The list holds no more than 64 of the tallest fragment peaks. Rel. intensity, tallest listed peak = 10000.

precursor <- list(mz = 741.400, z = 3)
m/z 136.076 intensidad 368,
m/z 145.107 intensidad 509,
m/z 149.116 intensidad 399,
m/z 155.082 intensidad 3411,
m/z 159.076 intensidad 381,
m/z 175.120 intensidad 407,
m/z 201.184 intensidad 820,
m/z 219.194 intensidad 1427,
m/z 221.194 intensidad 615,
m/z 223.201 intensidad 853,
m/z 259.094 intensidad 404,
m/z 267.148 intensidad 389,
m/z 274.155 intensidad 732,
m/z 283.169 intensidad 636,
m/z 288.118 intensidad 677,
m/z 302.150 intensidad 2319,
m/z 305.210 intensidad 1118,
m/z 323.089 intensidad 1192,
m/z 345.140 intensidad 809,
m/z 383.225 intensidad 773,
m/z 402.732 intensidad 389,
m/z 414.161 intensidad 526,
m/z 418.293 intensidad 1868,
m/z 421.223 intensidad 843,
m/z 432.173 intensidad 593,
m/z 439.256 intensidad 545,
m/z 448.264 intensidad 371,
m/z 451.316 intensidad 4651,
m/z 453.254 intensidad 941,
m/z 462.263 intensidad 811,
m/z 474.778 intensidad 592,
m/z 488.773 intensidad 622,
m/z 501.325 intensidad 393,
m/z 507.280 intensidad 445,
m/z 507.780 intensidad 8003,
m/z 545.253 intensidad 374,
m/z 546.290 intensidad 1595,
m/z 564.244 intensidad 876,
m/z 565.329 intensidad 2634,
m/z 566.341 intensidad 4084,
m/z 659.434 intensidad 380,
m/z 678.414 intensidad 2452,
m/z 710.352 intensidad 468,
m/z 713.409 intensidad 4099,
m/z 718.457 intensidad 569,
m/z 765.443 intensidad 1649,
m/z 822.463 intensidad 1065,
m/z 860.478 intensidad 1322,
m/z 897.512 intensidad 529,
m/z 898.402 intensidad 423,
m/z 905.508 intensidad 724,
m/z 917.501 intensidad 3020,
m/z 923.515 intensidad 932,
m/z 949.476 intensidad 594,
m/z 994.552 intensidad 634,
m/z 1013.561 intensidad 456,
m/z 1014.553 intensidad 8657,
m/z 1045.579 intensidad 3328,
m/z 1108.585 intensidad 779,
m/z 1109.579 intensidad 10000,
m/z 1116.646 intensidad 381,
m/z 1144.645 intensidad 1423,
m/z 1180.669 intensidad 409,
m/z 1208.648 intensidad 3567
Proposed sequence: [+304.2054]-LM[+15.9949]LSGTADVPGFFDK[+304.2054] (confidence 99%)
Mods: an iTRAQ 8-plex tag on the N-terminus, oxidation on M2 and an iTRAQ 8-plex tag on K15; Formula: C87[13C]14H160N22[15N]2O29S; Intensity explained: 76%; Bonds covered: 14 of 14; Neutral mass: 2221.178 Da; Stretches of unproven order: none
Peak labels: 155.082 (internal PG), 159.076 (internal GT), 288.118 (internal TAD), 302.150 (internal PGF), 305.210 (whole tag), 345.140 (internal GTAD), 418.293 (b1), 451.316 (y1), 507.780 (y6++), 564.244 (internal PGFFD), 565.329 (b2), 566.341 (y2), 678.414 (b3), 713.409 (y3), 765.443 (b4), 822.463 (b5), 860.478 (y4), 905.508 (b6-H2O), 917.501 (y5), 923.515 (b6), 994.552 (b7), 1014.553 (y6), 1045.579 (b8-CH4SO), 1109.579 (b8), 1144.645 (b9-CH4SO), 1208.648 (b9)

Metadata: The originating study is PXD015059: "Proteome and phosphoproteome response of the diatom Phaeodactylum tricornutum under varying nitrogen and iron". The analysed material came from Phaeodactylum tricornutum. Experimental condition: material: cells. Digest: trypsin. Instrument: LTQ Orbitrap Velos.